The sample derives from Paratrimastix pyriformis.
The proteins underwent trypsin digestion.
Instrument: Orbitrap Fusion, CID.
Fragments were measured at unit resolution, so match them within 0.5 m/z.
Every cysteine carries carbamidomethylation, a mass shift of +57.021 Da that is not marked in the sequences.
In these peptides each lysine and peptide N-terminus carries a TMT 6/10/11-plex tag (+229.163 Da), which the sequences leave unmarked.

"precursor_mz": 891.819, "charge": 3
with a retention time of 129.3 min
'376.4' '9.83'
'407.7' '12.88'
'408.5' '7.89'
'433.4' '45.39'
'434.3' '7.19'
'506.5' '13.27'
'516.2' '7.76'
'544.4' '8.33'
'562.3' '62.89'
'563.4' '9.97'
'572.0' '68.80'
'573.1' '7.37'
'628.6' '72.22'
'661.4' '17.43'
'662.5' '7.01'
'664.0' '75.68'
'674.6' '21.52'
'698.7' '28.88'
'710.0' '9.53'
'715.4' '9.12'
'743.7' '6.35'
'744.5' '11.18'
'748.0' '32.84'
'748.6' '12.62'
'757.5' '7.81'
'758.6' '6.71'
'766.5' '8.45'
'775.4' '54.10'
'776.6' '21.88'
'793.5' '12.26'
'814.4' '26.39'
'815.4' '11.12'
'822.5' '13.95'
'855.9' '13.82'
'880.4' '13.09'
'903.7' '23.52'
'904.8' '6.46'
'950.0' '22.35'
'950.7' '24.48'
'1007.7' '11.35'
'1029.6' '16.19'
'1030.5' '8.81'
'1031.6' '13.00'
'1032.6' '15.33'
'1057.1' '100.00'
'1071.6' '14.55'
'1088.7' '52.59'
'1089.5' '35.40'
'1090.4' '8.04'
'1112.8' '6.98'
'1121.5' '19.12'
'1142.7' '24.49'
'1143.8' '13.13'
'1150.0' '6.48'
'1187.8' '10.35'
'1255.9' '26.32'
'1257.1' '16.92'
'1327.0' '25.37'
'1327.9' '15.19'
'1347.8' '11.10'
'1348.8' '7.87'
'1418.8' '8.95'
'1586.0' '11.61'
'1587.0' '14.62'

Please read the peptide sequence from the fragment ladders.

Precursor (3+) at m/z 891.819: neutral mass 2672.435 Da.

y ladder, read from the C-terminal end, beginning with water plus a proton (19.018):
y1 376.4: +357.4 = K(+229.16)
y2 433.4: +57.0 = G
y3 562.3: +128.9 = E
y4 661.4: +99.1 = V
y5 775.4: +114.0 = N
y6 903.7: +128.3 = Q
y7 1031.6: +127.9 = Q
y8 1088.7: +57.1 = G
y9 1187.8: +99.1 = V
y10 1347.8: +160.0 = C(+57.02)
y11 1418.8: +71.0 = A
From the final y ion to the full peptide (MH+): 1254.6 = residues not identified by this step

b ladder, read from the N-terminal end, beginning with a proton (1.007):
b ion 715.4: +714.4 = a gap (could be K(+229.16) + Q, after taking off the terminal +229.16, in either order)
b ion 814.4: +99.0 = V
b ion 1029.6: +215.2 = a gap (could be N + T, or Q + S, in either order)
b ion 1142.7: +113.1 = L/I
b ion 1255.9: +113.2 = L/I
b ion 1327.0: +71.1 = A
b ion 1586.0: +259.0 = a gap (could be C(+57.02) + V, or M + Q, in either order)

Together the steps give <714.4>V<215.2>LLACVGQQNVEGK, with each open stretch written as its mass. Leu and Ile weigh the same, so both are written L.

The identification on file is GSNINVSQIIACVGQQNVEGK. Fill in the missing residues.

The gap of 714.4 is [+229.1629]-GSNIN, calculated 714.386.
The gap of 215.2 is SQ, calculated 215.091.
Total: 2672.432 Da calculated, 2672.435 Da from the precursor.

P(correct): 99%
Annotated peaks: 376.4 -> y1; 433.4 -> y2; 562.3 -> y3; 661.4 -> y4; 775.4 -> y5; 903.7 -> y6; 1031.6 -> y7; 516.2 -> y7^2; 1088.7 -> y8; 1187.8 -> y9; 1347.8 -> y10; 674.6 -> y10^2; 1418.8 -> y11; 710.0 -> y11^2; 766.5 -> y12^2; 715.4 -> b5; 814.4 -> b6; 1029.6 -> b8; 1142.7 -> b9; 572.0 -> b9^2; 1255.9 -> b10; 628.6 -> b10^2; 1327.0 -> b11; 664.0 -> b11^2; 1586.0 -> b13; 793.5 -> b13^2; 950.0 -> b16^2; 1121.5 -> b19^2; 1150.0 -> b20^2; 544.4 -> y3-18; 1071.6 -> y8-17; 434.3 -> y2 13C; 563.4 -> y3 13C; 662.5 -> y4 13C; 776.6 -> y5 13C; 815.4 -> b6 13C; 904.8 -> y6 13C; 1030.5 -> b8 13C; 1089.5 -> y8 13C; 1143.8 -> b9 13C; 1257.1 -> b10 13C; 1327.9 -> b11 13C; 1348.8 -> y10 13C